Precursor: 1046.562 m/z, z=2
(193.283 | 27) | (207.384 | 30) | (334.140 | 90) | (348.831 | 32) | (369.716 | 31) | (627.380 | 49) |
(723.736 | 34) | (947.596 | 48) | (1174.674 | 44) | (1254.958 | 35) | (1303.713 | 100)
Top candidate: DAFITQLESSITDAGVLALK (weak)
Measured neutral mass: 2091.109 Da
Fragment assignments: y13 (1303.713), b3 (334.140), y12 (1174.674)

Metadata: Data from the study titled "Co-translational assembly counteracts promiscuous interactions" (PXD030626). Origin (species): Saccharomyces cerevisiae. Sample conditions: material: affinity pull-down eluate. Digested with trypsin. Mass spectrometer: Orbitrap Fusion Lumos. Processing: isotope clusters collapsed and converted to charge 1; other peaks left as measured.